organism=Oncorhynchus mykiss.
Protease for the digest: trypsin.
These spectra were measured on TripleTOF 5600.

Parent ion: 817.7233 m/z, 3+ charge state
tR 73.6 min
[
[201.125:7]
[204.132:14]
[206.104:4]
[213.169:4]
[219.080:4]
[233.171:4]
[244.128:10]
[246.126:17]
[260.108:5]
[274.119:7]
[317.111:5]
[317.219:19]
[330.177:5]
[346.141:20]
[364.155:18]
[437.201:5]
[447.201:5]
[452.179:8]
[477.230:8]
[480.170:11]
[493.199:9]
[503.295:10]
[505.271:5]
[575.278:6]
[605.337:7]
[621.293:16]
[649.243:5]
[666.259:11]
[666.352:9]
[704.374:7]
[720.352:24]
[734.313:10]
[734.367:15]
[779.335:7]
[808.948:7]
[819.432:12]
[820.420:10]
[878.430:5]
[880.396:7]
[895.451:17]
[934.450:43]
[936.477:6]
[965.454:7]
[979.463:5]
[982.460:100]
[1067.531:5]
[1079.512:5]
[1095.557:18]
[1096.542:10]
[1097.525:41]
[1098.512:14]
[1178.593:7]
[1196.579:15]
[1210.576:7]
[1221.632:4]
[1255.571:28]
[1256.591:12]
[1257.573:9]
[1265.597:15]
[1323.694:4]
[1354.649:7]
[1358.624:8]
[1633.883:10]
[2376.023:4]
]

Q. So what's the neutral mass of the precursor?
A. Result 2450.148 Da; calc: (m/z − 1.00728) × 3.

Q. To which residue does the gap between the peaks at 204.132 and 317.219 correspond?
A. That is a gap of 113.087, so it matches leucine or isoleucine (L/I) (residue mass 113.084).

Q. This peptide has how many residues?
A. A total of 20 residues.

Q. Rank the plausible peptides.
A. DTFLKDVDYVC(+57.02)ISDNYWLGK, almost certain, 99%

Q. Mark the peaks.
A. 982.460 is y8; 934.450 is b8; 1097.525 is b9; 1255.571 is y10; 720.352 is b6; 346.141 is b3-H2O; 317.219 is y3; 1095.557 is y9; 364.155 is b3; 246.126 is internal C(+57.02)I-CO; 1196.579 is b10; 204.132 is y2; 819.432 is b7; 480.170 is internal SDNY; 244.128 is internal KD; 503.295 is y4; 666.352 is y5; 477.230 is b4; 201.125 is internal IS; 965.454 is y8-NH3; 605.337 is b5; 274.119 is internal C(+57.02)I; 1178.593 is b10-H2O; 1354.649 is y11; 260.108 is internal VC(+57.02); 979.463 is y16-NH3 2+; 317.111 is internal SDN; 1079.512 is b9-H2O

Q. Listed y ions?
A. y2, y3, y4, y5, y8, y9, y10 and y11.

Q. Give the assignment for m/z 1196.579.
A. m/z 1196.579 represents b10, namely the first 10 residues (DTFLKDVDYV), charge 1+.

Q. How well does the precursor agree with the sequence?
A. Computed m/z 817.7227, giving +0.7 ppm error.

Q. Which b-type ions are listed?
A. b3, b4, b5, b6, b7, b8, b9 and b10.